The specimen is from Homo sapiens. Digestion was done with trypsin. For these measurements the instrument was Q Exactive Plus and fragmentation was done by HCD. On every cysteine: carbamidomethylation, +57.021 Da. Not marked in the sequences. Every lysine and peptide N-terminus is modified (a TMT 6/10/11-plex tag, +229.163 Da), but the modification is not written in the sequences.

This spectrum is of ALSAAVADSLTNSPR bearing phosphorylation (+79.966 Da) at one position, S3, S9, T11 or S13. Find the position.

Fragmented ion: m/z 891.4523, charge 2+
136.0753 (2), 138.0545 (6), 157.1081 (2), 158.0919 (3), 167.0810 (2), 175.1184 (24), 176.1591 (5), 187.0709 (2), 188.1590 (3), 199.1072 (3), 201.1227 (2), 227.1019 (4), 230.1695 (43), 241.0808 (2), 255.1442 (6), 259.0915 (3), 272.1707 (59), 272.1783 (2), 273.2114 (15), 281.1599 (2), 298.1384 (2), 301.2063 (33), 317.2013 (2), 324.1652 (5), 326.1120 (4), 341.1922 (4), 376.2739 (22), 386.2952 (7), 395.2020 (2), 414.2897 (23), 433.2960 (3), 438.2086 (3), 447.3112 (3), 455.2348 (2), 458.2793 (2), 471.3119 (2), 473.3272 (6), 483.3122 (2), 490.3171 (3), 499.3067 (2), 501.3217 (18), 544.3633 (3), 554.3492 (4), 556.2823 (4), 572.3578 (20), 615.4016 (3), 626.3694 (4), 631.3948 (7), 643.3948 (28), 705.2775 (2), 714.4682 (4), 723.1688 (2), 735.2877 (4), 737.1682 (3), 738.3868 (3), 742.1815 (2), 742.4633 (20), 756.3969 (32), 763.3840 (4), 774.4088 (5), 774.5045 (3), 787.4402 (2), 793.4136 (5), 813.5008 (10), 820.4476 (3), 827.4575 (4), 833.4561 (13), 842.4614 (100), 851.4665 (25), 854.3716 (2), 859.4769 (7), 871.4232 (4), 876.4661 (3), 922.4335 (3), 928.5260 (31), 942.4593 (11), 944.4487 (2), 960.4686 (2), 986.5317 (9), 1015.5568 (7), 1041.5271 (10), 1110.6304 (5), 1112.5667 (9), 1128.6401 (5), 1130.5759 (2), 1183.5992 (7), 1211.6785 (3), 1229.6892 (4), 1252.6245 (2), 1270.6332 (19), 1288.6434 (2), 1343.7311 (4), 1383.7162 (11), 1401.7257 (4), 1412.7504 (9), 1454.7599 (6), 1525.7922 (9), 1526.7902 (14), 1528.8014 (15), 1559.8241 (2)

Position of the modification: S13. Written out: ALSAAVADSLTNS[+79.9663]PR. Placement on S13 fits b11 at 1229.6892 and b12 at 1343.7311; placement on T11 does not. S13, not S9, is consistent with b9 at 1015.5568, b10 at 1128.6401 and b12 at 1343.7311. Localization to S13 is in line with b4 at 572.3578, b5 at 643.3948 and b8 at 928.5260; localization to S3 is not.

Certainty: 99%
Assigned peaks: y1-H2O (157.11) | y1-NH3 (158.09) | y1 (175.12) | AD internal (187.07) | LS internal (201.12) | whole tag (230.17) | y2-NH3 (255.14) | y2 (272.17) | a1 (273.21) | b1 (301.21) | y3-H3PO4 (341.19) | a2 (386.30) | b2 (414.29) | y4-H3PO4 (455.23) | a3 (473.33) | b3-H2O (483.31) | b3 (501.32) | a4 (544.36) | b4-H2O (554.35) | y5-H3PO4 (556.28) | b4 (572.36) | a5 (615.40) | b5 (643.39) | a6 (714.47) | b6 (742.46) | y7-H3PO4 (756.40) | b7 (813.50) | prec-H3PO4(2+) (842.46) | y7 (854.37) | y8-H3PO4 (871.42) | b8 (928.53) | y9-H3PO4 (942.46) | b9 (1015.56) | y10-H3PO4 (1041.53) | b10-H2O (1110.63) | y11-H3PO4 (1112.57) | b10 (1128.64) | y12-H3PO4 (1183.60) | b11-H2O (1211.68) | b11 (1229.69) | y13-H3PO4 (1270.63) | b12 (1343.73) | y14-H3PO4 (1383.72) | b13-H3PO4 (1412.75)